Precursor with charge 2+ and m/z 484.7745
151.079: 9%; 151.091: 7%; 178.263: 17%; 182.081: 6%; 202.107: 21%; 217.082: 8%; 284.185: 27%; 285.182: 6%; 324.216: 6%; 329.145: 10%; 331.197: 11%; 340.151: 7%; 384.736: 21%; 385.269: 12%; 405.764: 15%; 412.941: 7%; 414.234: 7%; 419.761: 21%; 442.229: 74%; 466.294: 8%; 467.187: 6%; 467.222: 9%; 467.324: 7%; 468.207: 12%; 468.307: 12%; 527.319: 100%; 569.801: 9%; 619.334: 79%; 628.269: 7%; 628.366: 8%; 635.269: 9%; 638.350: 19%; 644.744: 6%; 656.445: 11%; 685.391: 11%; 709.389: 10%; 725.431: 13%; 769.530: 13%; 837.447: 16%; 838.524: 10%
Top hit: AEQLPVAQI - 99%
Chemical formula: C43H73N11O14
Error: +0.6 ppm
Share of listed intensity explained: 37%
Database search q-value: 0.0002
Neutral mass: 967.534 Da
Order not shown by the fragments: A1-Q3, P5-V6
Peak labels: 329.145 is b(3), 331.197 is y(3), 414.234 is a(4), 442.229 is b(4), 527.319 is y(5), 638.350 is b(6), 709.389 is b(7), 837.447 is b(8)

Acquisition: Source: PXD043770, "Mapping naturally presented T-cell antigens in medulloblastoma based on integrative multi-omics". The sample originates from Homo sapiens. Conditions of this sample: material: brain tumor tissue; clinical group: medulloblastoma; extract: HLA class I immunoprecipitation (W6/32). The spectra come from peptides that were not subjected to protease digestion. Note that the data were acquired on Orbitrap Fusion Lumos with CID fragmentation.